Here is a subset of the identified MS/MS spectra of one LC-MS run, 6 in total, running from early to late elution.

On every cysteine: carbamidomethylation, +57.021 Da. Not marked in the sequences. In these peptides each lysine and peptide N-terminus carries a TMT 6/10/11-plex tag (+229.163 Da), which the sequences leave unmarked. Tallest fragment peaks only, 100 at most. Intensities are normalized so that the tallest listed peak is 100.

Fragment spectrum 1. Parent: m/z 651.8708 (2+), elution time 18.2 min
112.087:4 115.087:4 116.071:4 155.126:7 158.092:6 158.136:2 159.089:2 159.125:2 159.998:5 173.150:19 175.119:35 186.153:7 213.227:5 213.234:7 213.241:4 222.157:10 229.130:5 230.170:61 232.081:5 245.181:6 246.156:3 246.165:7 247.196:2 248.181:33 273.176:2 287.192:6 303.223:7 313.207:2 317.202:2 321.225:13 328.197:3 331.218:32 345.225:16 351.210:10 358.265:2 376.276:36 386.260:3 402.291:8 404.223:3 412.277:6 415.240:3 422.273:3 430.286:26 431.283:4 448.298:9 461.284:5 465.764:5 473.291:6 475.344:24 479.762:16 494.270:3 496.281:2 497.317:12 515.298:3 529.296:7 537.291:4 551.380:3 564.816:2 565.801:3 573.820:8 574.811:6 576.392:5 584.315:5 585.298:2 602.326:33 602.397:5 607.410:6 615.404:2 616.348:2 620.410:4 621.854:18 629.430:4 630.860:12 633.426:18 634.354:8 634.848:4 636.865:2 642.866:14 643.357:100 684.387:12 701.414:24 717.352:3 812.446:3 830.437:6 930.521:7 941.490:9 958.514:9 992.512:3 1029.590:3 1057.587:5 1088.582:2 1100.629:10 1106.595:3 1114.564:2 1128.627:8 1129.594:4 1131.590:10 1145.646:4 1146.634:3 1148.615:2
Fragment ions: 175.119 is y1 +R, 246.156 is y2 +A, 345.225 is y3 +V, 602.326 is y5 +QE, 717.352 is y6 +D, 830.437 is y7 +L, 317.202 is b1 +S, 701.414 is b4 +RLD, 351.210 is b4++, 415.240 is b5++ +Q, 958.514 is b6 +E, 479.762 is b6++, 1057.587 is b7 +V, 529.296 is b7++, 1128.627 is b8 +A, 564.816 is b8++, 158.092 is y1-NH3, 229.130 is y2-NH3, 328.197 is y3-NH3, 584.315 is y5-H2O, 585.298 is y5-NH3, 684.387 is b4-NH3, 812.446 is b5-NH3, 941.490 is b6-NH3, 930.521 is a6, 1029.590 is a7, 1100.629 is a8, 642.866 is p-H2O++, 643.357 is p-NH3++, 112.087 is imm R-NH3, 230.170 is cleaved tag
First choice: SRLDQEVAR
Estimated confidence: secure
Mass error: +1.2 ppm
Backbone bonds with an ion: 8 of 8

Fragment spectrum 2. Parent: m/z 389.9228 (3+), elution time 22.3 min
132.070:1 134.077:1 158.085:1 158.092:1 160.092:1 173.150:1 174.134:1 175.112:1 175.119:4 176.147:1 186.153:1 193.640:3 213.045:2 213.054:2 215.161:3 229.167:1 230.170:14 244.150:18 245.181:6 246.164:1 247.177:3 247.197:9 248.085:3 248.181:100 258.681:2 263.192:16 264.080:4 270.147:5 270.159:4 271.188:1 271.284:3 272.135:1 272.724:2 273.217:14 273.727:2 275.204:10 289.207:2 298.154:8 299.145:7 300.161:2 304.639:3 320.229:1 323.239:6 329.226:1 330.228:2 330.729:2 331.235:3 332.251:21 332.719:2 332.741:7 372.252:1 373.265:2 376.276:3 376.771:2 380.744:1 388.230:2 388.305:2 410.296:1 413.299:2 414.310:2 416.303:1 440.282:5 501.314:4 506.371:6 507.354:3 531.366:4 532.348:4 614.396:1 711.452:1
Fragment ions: 175.119 is y1 +R, 388.230 is y3 +VN, 501.314 is y4 +L, 614.396 is y5 +I, 711.452 is y6 +P, 193.640 is b1++ +R, 158.092 is y1-NH3, 272.135 is y2-NH3, 440.282 is b2-NH3, 230.170 is cleaved tag
First choice: RAPILVNR
Estimated confidence: probable
Mass error: +1.3 ppm
Backbone bonds with an ion: 6 of 7

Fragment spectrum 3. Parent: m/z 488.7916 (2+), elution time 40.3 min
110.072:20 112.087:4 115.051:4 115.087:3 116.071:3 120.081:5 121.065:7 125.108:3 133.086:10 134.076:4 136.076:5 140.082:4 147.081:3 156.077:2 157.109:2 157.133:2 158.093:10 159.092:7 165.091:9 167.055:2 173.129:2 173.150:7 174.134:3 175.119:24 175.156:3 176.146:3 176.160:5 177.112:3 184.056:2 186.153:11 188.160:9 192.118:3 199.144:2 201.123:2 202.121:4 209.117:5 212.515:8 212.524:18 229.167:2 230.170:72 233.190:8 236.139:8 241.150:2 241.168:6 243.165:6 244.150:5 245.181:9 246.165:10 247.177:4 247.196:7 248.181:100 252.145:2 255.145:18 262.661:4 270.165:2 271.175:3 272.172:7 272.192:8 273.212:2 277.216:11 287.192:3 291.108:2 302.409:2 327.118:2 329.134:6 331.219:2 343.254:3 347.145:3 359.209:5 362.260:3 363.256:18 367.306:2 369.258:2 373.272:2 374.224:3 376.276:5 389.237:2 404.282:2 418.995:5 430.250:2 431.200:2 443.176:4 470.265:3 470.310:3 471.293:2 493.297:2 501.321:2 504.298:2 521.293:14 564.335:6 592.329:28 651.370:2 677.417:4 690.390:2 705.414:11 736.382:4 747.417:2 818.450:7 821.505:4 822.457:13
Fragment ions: 175.119 is y1 +R, 272.172 is y2 +P, 690.390 is y6, 287.192 is b1 +G, 374.224 is b2 +S, 521.293 is b3 +F, 592.329 is b4 +A, 705.414 is b5 +L, 157.109 is y1-H2O, 158.093 is y1-NH3, 255.145 is y2-NH3, 493.297 is a3, 564.335 is a4, 677.417 is a5, 112.087 is imm R-NH3, 120.081 is imm F, 230.170 is cleaved tag
First choice: GSFALPR
Estimated confidence: secure
Mass error: -1.8 ppm
Backbone bonds with an ion: 6 of 6

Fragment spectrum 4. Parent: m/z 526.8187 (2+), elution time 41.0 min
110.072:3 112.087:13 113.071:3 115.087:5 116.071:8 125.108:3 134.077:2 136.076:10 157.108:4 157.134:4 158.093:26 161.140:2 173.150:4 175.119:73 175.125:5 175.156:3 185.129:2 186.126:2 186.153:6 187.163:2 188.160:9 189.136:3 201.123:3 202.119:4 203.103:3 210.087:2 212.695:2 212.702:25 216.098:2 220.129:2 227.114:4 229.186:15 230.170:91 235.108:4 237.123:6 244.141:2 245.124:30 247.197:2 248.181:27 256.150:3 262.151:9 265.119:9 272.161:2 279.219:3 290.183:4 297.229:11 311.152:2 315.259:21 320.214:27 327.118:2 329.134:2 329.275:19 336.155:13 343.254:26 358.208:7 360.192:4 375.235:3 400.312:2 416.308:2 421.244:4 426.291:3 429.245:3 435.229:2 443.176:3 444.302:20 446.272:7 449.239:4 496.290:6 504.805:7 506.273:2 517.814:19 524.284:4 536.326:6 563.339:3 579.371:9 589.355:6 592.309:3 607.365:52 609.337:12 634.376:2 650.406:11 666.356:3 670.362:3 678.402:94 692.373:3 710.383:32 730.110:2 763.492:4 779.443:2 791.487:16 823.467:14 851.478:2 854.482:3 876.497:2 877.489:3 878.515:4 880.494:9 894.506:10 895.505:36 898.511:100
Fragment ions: 175.119 is y1 +R, 262.151 is y2 +S, 375.235 is y3 +I, 446.272 is y4 +A, 609.337 is y5 +Y, 710.383 is y6 +T, 343.254 is b1 +L, 444.302 is b2 +T, 607.365 is b3 +Y, 678.402 is b4 +A, 791.487 is b5 +I, 878.515 is b6 +S, 157.108 is y1-H2O, 158.093 is y1-NH3, 244.141 is y2-H2O, 245.124 is y2-NH3, 358.208 is y3-NH3, 429.245 is y4-NH3, 592.309 is y5-NH3, 692.373 is y6-H2O, 426.291 is b2-H2O, 589.355 is b3-H2O, 315.259 is a1, 416.308 is a2, 579.371 is a3, 650.406 is a4, 763.492 is a5, 517.814 is p-H2O++, 157.134 is int AI-CO, 185.129 is int AI, 201.123 is int IS, 235.108 is int YA, 237.123 is int TY-CO, 265.119 is int TY, 272.161 is int AIS, 336.155 is int TYA, 449.239 is int TYAI, 112.087 is imm R-NH3, 136.076 is imm Y, 230.170 is cleaved tag
First choice: LTYAISR
Estimated confidence: secure
Mass error: -0.0 ppm
Backbone bonds with an ion: 6 of 6
Organism: Synechococcus elongatus

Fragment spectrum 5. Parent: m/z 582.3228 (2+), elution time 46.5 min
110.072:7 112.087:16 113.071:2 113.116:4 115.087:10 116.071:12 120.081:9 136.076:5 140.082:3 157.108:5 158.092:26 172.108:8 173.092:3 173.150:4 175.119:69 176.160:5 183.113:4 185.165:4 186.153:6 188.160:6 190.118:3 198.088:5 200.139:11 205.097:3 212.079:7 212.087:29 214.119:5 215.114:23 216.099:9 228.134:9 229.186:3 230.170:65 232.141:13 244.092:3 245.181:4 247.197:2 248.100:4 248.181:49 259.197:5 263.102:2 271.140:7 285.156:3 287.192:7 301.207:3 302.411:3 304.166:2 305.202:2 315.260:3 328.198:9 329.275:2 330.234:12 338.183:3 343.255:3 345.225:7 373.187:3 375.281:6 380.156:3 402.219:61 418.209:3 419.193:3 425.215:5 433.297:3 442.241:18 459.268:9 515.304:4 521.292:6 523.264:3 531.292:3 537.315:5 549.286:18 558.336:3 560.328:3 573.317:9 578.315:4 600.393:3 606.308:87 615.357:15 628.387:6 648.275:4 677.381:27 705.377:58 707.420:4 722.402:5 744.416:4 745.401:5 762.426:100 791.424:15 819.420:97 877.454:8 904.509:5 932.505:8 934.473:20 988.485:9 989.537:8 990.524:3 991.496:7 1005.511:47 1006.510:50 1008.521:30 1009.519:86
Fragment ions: 175.119 is y1 +R, 232.141 is y2 +G, 345.225 is y3 +I, 459.268 is y4 +N, 558.336 is y5 +V, 615.357 is y6 +G, 762.426 is y7 +F, 877.454 is y8 +D, 287.192 is b1 +G, 402.219 is b2 +D, 549.286 is b3 +F, 606.308 is b4 +G, 705.377 is b5 +V, 819.420 is b6 +N, 932.505 is b7 +I, 157.108 is y1-H2O, 158.092 is y1-NH3, 215.114 is y2-NH3, 328.198 is y3-NH3, 442.241 is y4-NH3, 745.401 is y7-NH3, 259.197 is a1, 521.292 is a3, 578.315 is a4, 677.381 is a5, 791.424 is a6, 904.509 is a7, 573.317 is p-H2O++, 200.139 is int NI-CO, 205.097 is int FG, 214.119 is int VN, 228.134 is int NI, 263.102 is int DF, 271.140 is int GVN, 285.156 is int NIG, 304.166 is int FGV, 418.209 is int FGVN, 419.193 is int DFGV, 112.087 is imm R-NH3, 120.081 is imm F, 230.170 is cleaved tag
First choice: GDFGVNIGR
Estimated confidence: secure
Mass error: +1.1 ppm
Backbone bonds with an ion: 8 of 8
Organism: Synechococcus elongatus
Likely interfering peptide: LDGIPPAPR (2+, m/z 582.85): 515.304 is b3, 537.315 is y5, 628.387 is b4, 707.420 is y7

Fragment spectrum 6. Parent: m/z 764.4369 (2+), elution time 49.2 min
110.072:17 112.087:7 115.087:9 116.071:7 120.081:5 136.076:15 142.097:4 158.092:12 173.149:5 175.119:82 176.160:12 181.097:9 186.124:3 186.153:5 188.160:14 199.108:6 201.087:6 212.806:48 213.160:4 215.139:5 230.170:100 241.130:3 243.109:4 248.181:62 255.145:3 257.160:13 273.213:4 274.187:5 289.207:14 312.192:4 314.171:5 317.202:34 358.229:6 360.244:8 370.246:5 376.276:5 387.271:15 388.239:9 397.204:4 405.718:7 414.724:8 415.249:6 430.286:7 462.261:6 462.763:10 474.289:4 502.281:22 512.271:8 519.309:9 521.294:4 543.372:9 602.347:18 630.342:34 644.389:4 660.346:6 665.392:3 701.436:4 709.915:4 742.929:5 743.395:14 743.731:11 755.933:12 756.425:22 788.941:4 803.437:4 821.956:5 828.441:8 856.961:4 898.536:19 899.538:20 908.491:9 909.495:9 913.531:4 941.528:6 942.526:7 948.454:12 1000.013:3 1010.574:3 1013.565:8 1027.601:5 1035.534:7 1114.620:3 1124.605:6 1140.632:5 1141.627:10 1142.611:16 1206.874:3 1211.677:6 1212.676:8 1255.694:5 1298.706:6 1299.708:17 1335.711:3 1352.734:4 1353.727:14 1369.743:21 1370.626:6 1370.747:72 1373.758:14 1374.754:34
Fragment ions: 175.119 is y1 +R, 274.187 is y2 +V, 387.271 is y3 +I, 898.536 is y8, 1140.632 is y10 +NQ, 1211.677 is y11 +A, 317.202 is b1 +S, 388.239 is b2 +A, 502.281 is b3 +N, 630.342 is b4 +Q, 828.441 is b6 +PT, 941.528 is b7 +L, 158.092 is y1-NH3, 257.160 is y2-NH3, 370.246 is y3-NH3, 289.207 is a1, 360.244 is a2, 474.289 is a3, 602.347 is a4, 913.531 is a7, 312.192 is int PTL, 314.171 is int LAE, 512.271 is int PTLAE, 112.087 is imm R-NH3, 230.170 is cleaved tag, 899.538 is y8 isotope, 1212.676 is y11 isotope
First choice: SANQPTLAEIVR
Estimated confidence: secure
Mass error: -1.8 ppm
Backbone bonds with an ion: 9 of 11
Organism: Synechococcus elongatus

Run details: Organism of origin: Synechococcus elongatus PCC 7942 = FACHB-805. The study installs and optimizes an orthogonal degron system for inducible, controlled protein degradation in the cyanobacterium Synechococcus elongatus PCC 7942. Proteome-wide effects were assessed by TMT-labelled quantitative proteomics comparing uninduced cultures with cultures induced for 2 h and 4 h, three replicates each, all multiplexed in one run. The peptides come from proteins digested with trypsin.